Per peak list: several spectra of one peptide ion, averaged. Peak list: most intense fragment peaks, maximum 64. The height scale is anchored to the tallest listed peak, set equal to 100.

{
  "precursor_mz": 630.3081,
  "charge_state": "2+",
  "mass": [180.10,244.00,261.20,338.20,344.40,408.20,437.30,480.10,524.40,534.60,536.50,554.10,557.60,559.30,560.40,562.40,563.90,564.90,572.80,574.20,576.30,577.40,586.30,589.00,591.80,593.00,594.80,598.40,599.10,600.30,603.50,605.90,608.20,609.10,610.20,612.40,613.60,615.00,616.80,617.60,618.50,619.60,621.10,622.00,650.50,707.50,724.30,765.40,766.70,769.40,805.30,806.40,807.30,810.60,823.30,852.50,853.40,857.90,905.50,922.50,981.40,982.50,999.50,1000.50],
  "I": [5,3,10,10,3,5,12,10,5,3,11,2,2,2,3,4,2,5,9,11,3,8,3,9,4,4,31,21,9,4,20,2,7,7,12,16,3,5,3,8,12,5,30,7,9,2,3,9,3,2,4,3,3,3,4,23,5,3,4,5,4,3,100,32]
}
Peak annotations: 261.20 (b2), 338.20 (y2), 408.20 (b3), 437.30 (y3), 536.50 (y4), 610.20 (b5), 621.10 (precursor-18(2+)), 650.50 (y5), 724.30 (b6), 765.40 (y6), 805.30 (b7-18), 852.50 (y7), 853.40 (y7+i), 905.50 (b8-17), 922.50 (b8), 999.50 (y8), 1000.50 (y8+i)
Peptide call: IM[Oxidation]FSDNVVYR 99%
PTMs: oxidation on M2; Molecular formula: C56H86N14O17S; Backbone bonds with an ion: 7 of 9; Order not fixed by the main ion series: I1-M2, Y9-R10

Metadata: The sample is from Schizosaccharomyces pombe. Peptides were fragmented with CID. Fragment masses are of low resolution, good to about 0.5 m/z.